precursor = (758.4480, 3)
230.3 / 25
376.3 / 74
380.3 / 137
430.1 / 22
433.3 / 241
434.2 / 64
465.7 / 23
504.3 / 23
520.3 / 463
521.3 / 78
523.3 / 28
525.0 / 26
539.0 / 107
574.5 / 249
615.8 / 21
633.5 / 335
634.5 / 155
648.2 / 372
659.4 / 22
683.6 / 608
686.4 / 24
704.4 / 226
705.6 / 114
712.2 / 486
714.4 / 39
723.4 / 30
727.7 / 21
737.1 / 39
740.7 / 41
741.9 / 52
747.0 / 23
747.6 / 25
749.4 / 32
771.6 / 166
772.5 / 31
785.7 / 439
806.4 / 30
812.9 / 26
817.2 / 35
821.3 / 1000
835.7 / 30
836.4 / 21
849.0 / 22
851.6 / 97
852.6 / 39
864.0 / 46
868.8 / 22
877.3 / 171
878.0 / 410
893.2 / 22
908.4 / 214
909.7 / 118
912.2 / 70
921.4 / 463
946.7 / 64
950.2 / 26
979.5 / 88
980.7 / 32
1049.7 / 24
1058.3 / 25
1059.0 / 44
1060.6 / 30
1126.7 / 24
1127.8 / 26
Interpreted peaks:
ion	m/z
y1	376.3
b3²⁺	380.3
y2	433.3
y2 iso1	434.2
y3	520.3
y3 iso1	521.3
b6²⁺	539.0
b7²⁺	574.5
y4	633.5
y4 iso1	634.5
b8²⁺	648.2
b9²⁺	683.6
y5-H2O	686.4
y5	704.4
y5 iso1	705.6
b10²⁺	712.2
b11²⁺	785.7
b12²⁺	821.3
y6	851.6
y6 iso1	852.6
b13²⁺	877.3
y7	908.4
b14²⁺	921.4
y8	979.5
y8 iso1	980.7
y9	1126.7
Sequence: (tmt)-GK(tmt)DVAFAFAGFAISGK(tmt)
Match confidence: 99%
PTMs: a TMT 6/10/11-plex tag on the N-terminus, a TMT 6/10/11-plex tag on K2 and a TMT 6/10/11-plex tag on K16 | Calculated mass: 2272.3188 Da | Mass error: +1.5 ppm | Cleavages seen: 11 of 15 | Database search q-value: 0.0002 | From protein: Nodal modulator 3 (PAPYR_3891, A0ABQ8UQM5) | Protein's organism: Paratrimastix pyriformis | Neutral mass: 2272.322 Da | Stretches of unproven order: G1-D3, V4-F6

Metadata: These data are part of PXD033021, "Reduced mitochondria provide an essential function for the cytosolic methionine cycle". Sample organism: Paratrimastix pyriformis. Sample details: material: cells; tmt channels: differential centrifugation subcellular fractions (LOPIT). The peptides result from digestion with trypsin. Measured on Orbitrap Fusion (CID). Fragment tolerance: 0.5 m/z.